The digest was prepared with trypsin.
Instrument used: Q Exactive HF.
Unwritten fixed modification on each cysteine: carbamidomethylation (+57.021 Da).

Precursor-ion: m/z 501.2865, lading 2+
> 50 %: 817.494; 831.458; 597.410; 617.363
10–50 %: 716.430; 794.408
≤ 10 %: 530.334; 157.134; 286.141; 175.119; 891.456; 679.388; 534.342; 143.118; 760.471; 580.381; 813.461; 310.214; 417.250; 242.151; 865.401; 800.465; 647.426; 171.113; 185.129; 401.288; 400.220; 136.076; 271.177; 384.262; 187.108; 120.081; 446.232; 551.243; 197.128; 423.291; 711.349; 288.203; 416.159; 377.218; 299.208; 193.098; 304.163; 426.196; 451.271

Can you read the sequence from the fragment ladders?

The precursor appears at m/z 501.2865 with charge 2+; its neutral mass is 1000.558 Da.

The y series is read from the C-terminus and starts from water plus a proton (19.018):
y1 175.119: +156.101 = R
y2 304.163: +129.044 = E
y3 417.250: +113.087 = L/I
y4 530.334: +113.084 = L/I
y5 617.363: +87.029 = S
y6 716.430: +99.067 = V
y7 831.458: +115.028 = D
The last y ion falls 170.11 short of MH+, which corresponds to a gap that fits A + V, or G + L/I (order open)

b series, N-terminal residue first, counted from a proton (1.007):
b2 171.113: +170.106 = a gap that fits A + V, or G + L/I (order open)
b3 286.141: +115.028 = D

Combined: {170.106}DVSLLER. These steps give only the mass of each gap. L = Leu or Ile.

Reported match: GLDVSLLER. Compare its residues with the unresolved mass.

170.106 = GL (calculated 170.106)
Total: 1000.555 Da calculated, 1000.558 Da from the precursor.

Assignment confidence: confident, 99%
Assigned peaks:
143.118  a(2)
171.113  b(2)
175.119  y(1)
187.108  internal VS
286.141  b(3)
304.163  y(2)
400.220  y(3)-NH3
417.250  y(3)
530.334  y(4)
617.363  y(5)
716.430  y(6)
831.458  y(7)